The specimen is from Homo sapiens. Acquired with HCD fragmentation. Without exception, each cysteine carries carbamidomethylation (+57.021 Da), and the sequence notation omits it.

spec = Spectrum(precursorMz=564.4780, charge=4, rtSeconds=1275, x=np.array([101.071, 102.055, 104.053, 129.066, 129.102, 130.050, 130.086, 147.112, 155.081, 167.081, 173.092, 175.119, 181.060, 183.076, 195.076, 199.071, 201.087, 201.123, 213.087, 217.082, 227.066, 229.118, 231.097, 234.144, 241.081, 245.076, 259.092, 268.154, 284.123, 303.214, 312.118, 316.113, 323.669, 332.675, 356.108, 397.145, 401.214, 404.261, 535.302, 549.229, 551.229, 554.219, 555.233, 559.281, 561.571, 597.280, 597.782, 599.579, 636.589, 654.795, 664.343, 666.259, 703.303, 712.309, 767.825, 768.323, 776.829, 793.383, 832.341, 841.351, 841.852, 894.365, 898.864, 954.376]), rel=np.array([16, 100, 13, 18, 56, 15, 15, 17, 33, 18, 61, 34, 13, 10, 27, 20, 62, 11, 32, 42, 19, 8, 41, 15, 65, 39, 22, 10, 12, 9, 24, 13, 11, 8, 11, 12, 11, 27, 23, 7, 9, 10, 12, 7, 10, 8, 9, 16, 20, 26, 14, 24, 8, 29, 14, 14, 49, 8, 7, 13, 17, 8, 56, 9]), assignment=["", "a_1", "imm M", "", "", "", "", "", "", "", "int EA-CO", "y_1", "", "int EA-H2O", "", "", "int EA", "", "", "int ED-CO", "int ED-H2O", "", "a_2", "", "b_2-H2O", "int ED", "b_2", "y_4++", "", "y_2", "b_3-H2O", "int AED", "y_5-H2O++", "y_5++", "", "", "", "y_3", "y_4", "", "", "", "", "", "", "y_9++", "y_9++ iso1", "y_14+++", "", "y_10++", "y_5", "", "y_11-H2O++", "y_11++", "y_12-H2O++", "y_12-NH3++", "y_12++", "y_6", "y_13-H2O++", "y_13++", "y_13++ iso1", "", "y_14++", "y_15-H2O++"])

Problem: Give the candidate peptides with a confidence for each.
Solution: EEAEDEEDDRDEEEMTKR
Conf.: 99%

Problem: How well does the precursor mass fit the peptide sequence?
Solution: Compared with the calculated m/z (564.4777), the error amounts to +0.6 ppm.

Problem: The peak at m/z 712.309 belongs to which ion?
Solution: That's y_11++ at m/z 712.309, in other words the last 11 residues (DDRDEEEMTKR), charge 2+.

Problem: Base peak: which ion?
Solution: Ion a_1 is the peak at m/z 102.055: the first residue (E), charge 1+, minus CO.

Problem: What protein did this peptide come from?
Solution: Cell division cycle and apoptosis regulator protein 1 (CCAR1, Q8IX12), residues 876 to 893.